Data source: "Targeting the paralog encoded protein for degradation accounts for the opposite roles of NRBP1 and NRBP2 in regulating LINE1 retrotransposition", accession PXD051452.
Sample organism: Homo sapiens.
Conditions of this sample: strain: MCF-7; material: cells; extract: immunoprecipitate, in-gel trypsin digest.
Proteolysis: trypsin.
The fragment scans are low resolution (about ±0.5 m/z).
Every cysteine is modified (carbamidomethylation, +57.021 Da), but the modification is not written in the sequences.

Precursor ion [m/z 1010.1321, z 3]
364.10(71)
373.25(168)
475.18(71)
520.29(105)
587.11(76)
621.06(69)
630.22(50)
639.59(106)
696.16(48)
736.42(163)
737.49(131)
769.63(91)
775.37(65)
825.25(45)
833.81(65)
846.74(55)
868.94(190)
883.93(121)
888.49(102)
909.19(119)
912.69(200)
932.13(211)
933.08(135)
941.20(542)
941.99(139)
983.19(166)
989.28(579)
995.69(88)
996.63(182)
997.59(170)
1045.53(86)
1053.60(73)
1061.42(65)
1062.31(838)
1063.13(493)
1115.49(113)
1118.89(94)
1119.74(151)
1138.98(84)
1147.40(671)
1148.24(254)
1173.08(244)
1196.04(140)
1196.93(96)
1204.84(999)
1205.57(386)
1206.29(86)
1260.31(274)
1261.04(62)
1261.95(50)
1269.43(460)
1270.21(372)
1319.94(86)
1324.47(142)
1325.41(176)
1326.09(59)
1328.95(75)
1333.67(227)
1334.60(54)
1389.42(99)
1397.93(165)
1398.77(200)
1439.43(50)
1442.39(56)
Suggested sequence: YAEQEN[+0.9840]GINQGSAQM[+15.9949]LSENGELKFPEK (confidence 65%); alternatively YAEQENGINQ[+0.9840]GSAQM[+15.9949]LSENGELKFPEK (confidence 15%); alternatively YAEQENGIN[+0.9840]QGSAQM[+15.9949]LSENGELKFPEK (confidence 15%)
Localization is not certain.
Source protein: Ataxin-1 (ATXN1, P54253) | Organism: Homo sapiens
Peak assignments (top candidate):
y22 2+ 1204.84
y19 2+ 1062.31
y21 2+ 1147.40
y17 2+ 941.20
y23 2+ 1269.43
b11 1205.57
y23-H2O 2+ 1260.31
y17-H2O 2+ or y25 3+ 932.13
y16 2+ 912.69
y15 2+ 868.94
y3 373.25
y25 2+ 1397.93
b6 736.42
y11 2+ 639.59
y4 520.29
b8-H2O 888.49
y20 2+ 1118.89
y13 2+ 769.63
b24 2+ 1328.95
b3 364.10
b4-NH3 475.18
y14 2+ 833.81
b7-H2O 775.37
y23 3+ 846.74
y12 2+ 696.16